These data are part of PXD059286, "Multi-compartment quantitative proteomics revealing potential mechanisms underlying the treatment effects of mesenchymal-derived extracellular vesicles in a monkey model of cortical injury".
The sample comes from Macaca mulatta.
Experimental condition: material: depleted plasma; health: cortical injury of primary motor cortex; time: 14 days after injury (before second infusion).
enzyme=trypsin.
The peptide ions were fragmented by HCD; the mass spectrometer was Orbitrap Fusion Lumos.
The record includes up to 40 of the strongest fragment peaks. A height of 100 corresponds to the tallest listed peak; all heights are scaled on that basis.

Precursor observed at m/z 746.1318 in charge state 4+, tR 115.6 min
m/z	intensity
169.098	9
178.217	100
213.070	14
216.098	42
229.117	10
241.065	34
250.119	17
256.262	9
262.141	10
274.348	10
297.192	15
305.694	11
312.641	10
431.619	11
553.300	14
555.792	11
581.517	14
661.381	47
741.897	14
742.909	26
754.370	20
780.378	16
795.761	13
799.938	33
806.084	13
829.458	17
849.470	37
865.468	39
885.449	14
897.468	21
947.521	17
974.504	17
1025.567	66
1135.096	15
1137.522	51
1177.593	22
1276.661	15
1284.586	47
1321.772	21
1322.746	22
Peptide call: C(pyrocam)PFPLRPDNGFVNYPAKPVLYYKDK
Assignment confidence: 75%
Explained peaks:
169.098	9	int PA
178.217	100	?
213.070	14	a2
216.098	42	?
229.117	10	?
241.065	34	b2
250.119	17	?
256.262	9	?
262.141	10	y2
274.348	10	?
297.192	15	int PAK
305.694	11	?
312.641	10	?
431.619	11	?
553.300	14	y4
555.792	11	?
581.517	14	?
661.381	47	y11^2
741.897	14	?
742.909	26	y12^2
754.370	20	b6
780.378	16	?
795.761	13	?
799.938	33	y13^2
806.084	13	?
829.458	17	y6
849.470	37	y14^2
865.468	39	y22^3
885.449	14	?
897.468	21	?
947.521	17	?
974.504	17	?
1025.567	66	y8
1135.096	15	?
1137.522	51	b10
1177.593	22	?
1276.661	15	?
1284.586	47	b11
1321.772	21	y11
1322.746	22	?